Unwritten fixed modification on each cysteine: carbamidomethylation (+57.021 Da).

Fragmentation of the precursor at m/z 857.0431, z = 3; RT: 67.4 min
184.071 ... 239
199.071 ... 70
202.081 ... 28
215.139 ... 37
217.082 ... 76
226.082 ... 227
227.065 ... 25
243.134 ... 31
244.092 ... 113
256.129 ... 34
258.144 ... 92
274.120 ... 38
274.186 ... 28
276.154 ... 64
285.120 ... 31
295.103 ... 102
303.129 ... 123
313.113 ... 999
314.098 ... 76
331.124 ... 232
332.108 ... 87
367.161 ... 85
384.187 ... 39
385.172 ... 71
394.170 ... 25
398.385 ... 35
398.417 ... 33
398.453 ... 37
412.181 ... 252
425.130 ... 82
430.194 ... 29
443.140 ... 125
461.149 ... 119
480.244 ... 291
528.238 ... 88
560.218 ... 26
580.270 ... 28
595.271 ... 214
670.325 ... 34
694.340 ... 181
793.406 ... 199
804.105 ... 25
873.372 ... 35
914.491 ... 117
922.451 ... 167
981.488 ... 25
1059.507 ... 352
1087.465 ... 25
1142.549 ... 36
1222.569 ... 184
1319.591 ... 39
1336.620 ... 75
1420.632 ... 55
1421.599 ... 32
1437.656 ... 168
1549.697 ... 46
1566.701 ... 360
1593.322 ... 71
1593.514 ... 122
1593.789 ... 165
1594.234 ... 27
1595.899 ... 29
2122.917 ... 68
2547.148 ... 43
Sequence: (+42.01)-SNSVEDSEIETNYHEVVDGFEK - high, 99%
PTMs: acetylation on the N-terminus | Elemental formula: C109H161N27O45 | Theoretical neutral mass: 2568.1140 Da | Explained intensity: 75% | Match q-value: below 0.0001 | Organism: Schistosoma mansoni | Precursor neutral mass: 2568.107 Da
Assignments: b3-H2O 313.11; y13 1566.70; y9 1059.51; y4 480.24; b4-H2O 412.18; internal NS-H2O 184.07; b3 331.12; b2-H2O 226.08; y5 595.27; y7 793.41; y10 1222.57; y6 694.34; y12 1437.66; y8 922.45; a3 303.13; internal EDSE 461.15; b2 244.09; y2-H2O 258.14; internal EDS 332.11; internal SE 217.08; b3-NH3 314.10; y11 1336.62; internal SE-H2O 199.07; y18-NH3 2122.92; y2 276.15; y12-NH3 1420.63; y11-NH3 1319.59; internal EI-CO 215.14; internal EI 243.13; b4 430.19; internal NS 202.08; b2-NH3 227.07

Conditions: Sample from Schistosoma mansoni. Dissected worm fragments were sonicated, denatured with RapiGest, reduced, alkylated and trypsin-digested; 700 ng of peptides per run were separated over a 90 min gradient on a Q Exactive HF in positive mode with Top16 DDA. Conditions of this sample: material: esophageal fragment of adult worm; time: adult, 45 days after mouse infection. Digestion of the proteins employed trypsin. Spectrometer: Q Exactive HF.